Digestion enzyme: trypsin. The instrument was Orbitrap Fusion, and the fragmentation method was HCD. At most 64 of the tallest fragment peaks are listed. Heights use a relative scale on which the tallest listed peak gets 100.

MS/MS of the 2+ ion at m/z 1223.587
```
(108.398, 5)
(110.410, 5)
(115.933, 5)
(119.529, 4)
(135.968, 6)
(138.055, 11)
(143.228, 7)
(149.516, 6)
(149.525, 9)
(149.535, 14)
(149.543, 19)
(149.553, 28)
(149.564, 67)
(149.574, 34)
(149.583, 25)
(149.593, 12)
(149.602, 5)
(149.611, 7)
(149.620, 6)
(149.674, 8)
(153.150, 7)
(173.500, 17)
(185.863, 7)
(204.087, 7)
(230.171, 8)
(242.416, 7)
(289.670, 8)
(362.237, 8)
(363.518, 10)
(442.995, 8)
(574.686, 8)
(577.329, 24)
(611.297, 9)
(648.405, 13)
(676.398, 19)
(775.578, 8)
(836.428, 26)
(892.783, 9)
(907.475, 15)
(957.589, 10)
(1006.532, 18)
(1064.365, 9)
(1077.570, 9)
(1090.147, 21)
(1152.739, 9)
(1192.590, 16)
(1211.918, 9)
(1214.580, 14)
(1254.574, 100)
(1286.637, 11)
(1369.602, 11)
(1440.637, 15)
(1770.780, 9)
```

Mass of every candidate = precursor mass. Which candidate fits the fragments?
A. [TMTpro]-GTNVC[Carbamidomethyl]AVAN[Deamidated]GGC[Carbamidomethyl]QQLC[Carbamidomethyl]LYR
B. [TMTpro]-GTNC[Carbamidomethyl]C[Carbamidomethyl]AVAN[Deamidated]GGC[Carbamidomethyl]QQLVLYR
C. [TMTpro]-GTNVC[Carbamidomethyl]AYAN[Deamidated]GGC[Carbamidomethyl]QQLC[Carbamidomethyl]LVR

The answer is [TMTpro]-GTNVC[Carbamidomethyl]AVAN[Deamidated]GGC[Carbamidomethyl]QQLC[Carbamidomethyl]LYR, option A. Matching b and y ions: 12 for A, 2 for B and 6 for C.

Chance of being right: 0.99
What each peak is:
362.237 b1
577.329 b3
611.297 y4
648.405 a4
676.398 b4
836.428 b5
1006.532 b7
1077.570 b8
1192.590 b9
1214.580 parent-H2O 2+
1254.574 y10
1369.602 y11
1440.637 y12
1770.780 y15